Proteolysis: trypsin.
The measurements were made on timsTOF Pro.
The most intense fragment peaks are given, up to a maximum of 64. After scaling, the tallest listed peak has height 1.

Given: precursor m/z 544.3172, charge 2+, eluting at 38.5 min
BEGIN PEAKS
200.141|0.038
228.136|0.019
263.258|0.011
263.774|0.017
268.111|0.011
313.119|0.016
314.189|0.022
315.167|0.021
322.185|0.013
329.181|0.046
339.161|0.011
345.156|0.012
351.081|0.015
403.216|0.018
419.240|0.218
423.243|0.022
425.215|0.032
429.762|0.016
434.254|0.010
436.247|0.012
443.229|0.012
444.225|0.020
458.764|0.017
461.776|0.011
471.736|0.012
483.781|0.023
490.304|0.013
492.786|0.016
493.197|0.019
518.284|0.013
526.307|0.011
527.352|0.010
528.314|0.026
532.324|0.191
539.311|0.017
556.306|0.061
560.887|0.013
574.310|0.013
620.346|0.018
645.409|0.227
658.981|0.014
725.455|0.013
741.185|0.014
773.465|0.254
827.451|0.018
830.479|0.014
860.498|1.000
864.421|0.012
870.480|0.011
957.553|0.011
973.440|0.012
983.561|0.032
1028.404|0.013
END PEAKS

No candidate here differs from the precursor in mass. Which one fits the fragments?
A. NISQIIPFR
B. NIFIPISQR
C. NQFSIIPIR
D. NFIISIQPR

Option A: NISQIIPFR. How many b and y ions does each candidate match? 10 for A, 2 for B, 0 for C and 0 for D.

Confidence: 0.99
Identified fragments:
322.185  y2
419.240  y3
532.324  y4
645.409  y5
773.465  y6
860.498  y7
228.136  b2
315.167  b3
443.229  b4
556.306  b5
425.215  b4-H2O
200.141  a2
528.314  a5
329.181  internal-ISQ